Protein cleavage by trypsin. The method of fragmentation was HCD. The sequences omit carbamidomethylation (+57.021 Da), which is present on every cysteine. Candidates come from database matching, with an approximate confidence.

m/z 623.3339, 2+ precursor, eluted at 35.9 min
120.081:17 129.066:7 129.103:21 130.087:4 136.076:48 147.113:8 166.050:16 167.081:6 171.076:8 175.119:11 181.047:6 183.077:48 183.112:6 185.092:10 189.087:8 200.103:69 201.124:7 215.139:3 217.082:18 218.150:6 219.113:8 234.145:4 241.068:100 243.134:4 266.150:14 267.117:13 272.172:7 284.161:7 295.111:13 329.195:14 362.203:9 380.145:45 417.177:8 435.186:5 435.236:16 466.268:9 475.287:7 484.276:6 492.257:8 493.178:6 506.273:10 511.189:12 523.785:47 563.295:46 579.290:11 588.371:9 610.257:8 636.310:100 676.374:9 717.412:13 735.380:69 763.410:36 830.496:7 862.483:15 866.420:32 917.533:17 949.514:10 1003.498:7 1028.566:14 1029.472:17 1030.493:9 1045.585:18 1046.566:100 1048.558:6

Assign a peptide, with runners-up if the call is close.
* AQQ(+0.98)SLELIQSK, 85%

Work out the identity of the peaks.
y1-H2O: 129.103
y1-NH3: 130.087
y1: 147.113
b2-NH3: 183.077
b2: 200.103
y2: 234.145
y3: 362.203
y4: 475.287
int(ELIQ): 484.276
y9^2: 523.785
y5: 588.371
y6: 717.412
y7: 830.496
y8: 917.533
y9-H2O: 1028.566
y9: 1046.566
Probably co-isolated: AQPSVSLGAPYR [z=2] - y1 175.119, y3 435.236, y4 506.273, y5 563.295, y6 676.374, y7 763.410, y8 862.483, y9 949.514